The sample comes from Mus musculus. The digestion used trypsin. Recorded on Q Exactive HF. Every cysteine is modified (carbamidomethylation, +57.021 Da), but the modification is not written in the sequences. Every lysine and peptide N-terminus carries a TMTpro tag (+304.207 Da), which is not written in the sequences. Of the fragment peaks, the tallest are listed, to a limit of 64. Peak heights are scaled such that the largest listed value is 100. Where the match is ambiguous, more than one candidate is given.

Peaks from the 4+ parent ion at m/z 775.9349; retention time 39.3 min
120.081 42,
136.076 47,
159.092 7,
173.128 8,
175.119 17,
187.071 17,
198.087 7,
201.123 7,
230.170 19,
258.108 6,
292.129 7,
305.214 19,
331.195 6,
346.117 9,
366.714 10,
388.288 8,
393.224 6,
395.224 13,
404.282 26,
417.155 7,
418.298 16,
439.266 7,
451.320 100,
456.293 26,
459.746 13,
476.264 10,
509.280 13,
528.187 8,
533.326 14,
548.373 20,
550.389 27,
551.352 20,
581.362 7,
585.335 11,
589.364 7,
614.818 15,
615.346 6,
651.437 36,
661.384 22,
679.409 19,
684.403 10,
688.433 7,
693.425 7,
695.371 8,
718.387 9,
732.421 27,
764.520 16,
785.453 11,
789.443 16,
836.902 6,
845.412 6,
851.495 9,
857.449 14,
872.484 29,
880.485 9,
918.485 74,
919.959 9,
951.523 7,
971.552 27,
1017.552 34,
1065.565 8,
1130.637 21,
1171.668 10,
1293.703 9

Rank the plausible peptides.
LDQAGEVLYQACNAITTAILTVK
How sure: 99%

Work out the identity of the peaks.
- y1, 451.32
- y2, 550.39
- y3, 651.44
- y4, 764.52
- b1, 418.30
- b2, 533.33
- b3, 661.38
- b4, 732.42
- b5, 789.44
- b6, 918.49
- b7, 1017.55
- b8, 1130.64
- b9, 1293.70
- int TV-28, 173.13
- int GE, 187.07
- int TV, 201.12
- int AGE, 258.11
- int YQ, 292.13
- int ACN, 346.12
- int ACNA, 417.16
- immonium Y, 136.08
- cleaved tag, 305.21
Likely interfering peptide: VFQSNANYAENFIQSIVSTVEPALR [z=4] - y1 175.12, y4 456.29, b2 551.35, y5 585.34, b3 679.41, y6 684.40, y7 785.45, y8 872.48, b5 880.49, b6 951.52, y9 971.55, b7 1065.57, y11 1171.67